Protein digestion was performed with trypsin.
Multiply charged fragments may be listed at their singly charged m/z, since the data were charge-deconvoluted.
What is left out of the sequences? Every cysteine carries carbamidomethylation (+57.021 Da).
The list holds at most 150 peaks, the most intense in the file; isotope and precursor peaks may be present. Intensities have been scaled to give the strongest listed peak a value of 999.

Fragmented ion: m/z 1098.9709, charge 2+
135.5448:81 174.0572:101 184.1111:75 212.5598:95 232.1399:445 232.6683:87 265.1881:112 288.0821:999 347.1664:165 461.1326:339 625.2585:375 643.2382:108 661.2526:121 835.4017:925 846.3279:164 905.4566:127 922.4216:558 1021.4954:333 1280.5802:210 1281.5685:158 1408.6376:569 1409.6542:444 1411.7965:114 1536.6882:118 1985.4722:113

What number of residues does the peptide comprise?
21 amino acid residues.

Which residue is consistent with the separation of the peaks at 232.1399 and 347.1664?
It works out to 115.0265, which fits aspartate (D) (residue mass 115.0269).

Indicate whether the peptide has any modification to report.
Reportable modification: yes; acetylation on the N-terminus.

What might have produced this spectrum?
1) [+42.0106]-MDGDLSQGASGDVSPIYDDGR 99%

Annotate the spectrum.
mz,ion
174.0572,b1
232.1399,y2
288.0821,internal DGD
347.1664,y3
461.1326,b4
625.2585,y5
643.2382,b6-H2O
661.2526,b6
835.4017,y7
846.3279,b8
922.4216,y8
1021.4954,y9
1280.5802,y12
1408.6376,y14
1536.6882,y15